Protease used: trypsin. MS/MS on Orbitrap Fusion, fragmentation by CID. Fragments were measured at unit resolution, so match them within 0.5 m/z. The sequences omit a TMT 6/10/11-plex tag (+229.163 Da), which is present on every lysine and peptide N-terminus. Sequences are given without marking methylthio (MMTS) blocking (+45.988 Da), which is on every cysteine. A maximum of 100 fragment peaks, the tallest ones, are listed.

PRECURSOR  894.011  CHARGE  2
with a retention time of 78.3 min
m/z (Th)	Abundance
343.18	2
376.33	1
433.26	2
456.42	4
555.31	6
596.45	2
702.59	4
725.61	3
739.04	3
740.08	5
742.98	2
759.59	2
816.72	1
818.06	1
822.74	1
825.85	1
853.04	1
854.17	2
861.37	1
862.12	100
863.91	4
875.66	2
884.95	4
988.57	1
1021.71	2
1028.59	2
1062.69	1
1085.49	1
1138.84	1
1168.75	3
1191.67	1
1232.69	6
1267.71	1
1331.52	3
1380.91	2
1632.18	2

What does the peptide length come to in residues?
It has 12 residues.

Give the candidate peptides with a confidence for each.
LLVFGGM(+15.99)VEYGK
Assignment confidence: almost certain, 99%
Competing matches: -

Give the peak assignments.
343.18 -> b1, 376.33 -> y1, 456.42 -> b2, 555.31 -> b3, 596.45 -> y3, 702.59 -> b4, 725.61 -> y4, 759.59 -> b5, 884.95 -> precursor-H2O 2+, 1062.69 -> b8, 1191.67 -> b9, 1232.69 -> y9, 1331.52 -> y10

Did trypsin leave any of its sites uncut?
None present.

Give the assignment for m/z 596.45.
The ion at m/z 596.45 is y3, corresponding to the last 3 residues (YGK), charge 1+.

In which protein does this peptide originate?
Host cell factor 1 (HCFC1, P51610), residues 94 to 105.

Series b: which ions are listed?
b1, b2, b3, b4, b5, b8 and b9.